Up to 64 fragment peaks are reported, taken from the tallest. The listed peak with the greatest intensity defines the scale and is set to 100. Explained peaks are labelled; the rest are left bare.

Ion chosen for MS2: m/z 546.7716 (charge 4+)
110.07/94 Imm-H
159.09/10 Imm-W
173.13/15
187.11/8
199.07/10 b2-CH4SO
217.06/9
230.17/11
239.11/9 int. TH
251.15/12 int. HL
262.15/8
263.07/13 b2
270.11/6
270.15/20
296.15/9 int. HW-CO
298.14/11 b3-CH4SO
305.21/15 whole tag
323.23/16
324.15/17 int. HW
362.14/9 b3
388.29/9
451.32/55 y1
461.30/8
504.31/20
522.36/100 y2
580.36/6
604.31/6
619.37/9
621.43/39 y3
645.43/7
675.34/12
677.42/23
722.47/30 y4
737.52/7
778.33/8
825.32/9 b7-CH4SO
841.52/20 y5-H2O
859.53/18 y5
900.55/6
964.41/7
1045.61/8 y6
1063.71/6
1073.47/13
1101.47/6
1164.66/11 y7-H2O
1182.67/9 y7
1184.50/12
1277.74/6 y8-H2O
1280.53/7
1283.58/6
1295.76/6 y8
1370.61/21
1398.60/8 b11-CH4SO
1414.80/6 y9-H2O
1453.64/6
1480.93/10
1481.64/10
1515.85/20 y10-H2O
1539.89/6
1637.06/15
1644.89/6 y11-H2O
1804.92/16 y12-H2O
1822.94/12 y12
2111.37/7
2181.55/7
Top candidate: M[+15.9949]DVC[+57.0215]ETHLHWHTVAK[+304.2071] 99%
Formula: C89[13C]7H147N25[15N]2O27S2; Theoretical neutral mass: 2183.0577 Da; Share of listed intensity explained: 62%; Backbone bonds with an ion: 10 of 14

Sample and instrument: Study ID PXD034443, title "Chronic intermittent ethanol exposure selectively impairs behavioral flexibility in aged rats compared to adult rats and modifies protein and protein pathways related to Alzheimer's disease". The sample was sourced from Rattus norvegicus. Protease used: trypsin. Measured on Q Exactive HF.